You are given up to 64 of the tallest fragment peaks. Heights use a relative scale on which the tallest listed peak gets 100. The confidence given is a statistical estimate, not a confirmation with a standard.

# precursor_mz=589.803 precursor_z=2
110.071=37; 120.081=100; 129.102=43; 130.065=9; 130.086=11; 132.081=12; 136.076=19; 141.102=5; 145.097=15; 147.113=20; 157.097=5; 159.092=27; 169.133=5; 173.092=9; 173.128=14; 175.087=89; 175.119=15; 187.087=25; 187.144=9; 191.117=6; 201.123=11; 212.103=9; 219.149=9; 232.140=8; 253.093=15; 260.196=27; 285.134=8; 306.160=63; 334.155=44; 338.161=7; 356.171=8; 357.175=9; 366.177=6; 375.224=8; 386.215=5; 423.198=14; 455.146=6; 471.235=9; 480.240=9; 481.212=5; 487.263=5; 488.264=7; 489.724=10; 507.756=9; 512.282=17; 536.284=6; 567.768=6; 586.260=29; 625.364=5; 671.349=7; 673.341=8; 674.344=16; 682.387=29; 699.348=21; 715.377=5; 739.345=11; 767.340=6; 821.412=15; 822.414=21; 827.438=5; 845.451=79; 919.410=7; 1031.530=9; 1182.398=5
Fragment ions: 120.081 Imm-F, 845.451 y7, 306.160 a2, 334.155 b2, 129.102 y1-H2O, 110.071 Imm-H, 682.387 y6, 260.196 y2, 159.092 Imm-W, 147.113 y1, 136.076 Imm-Y, 512.282 y4, 253.093 int HD, 423.198 int GIHD, 130.086 y1-NH3, 1031.530 y8, 507.756 y8-NH3^2, 471.235 int YGIH, 375.224 y3, 919.410 b7, 366.177 int IHD, 827.438 y7-H2O, 625.364 y5
Best candidate: FWYGIHDIK
Estimated confidence: 99%
Modifications: none; Molecular formula: C59H79N13O13; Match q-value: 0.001; Organism: Phaffia rhodozyma; Neutral mass: 1177.591 Da; Order taken from the database: none

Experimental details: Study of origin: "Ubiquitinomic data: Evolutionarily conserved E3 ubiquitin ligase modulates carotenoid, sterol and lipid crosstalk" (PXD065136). The sample is from Phaffia rhodozyma. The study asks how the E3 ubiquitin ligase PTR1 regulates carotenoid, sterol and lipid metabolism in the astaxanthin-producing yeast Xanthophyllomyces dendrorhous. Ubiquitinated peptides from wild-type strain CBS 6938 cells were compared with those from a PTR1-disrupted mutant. Recorded for this sample: strain: CBS 6938; genotype: wild type; material: cells; time: 12 h culture; extract: K-ε-GG ubiquitin remnant peptide enrichment. The digest was prepared with trypsin. The spectra come from Q Exactive HF-X, and fragmentation was by HCD.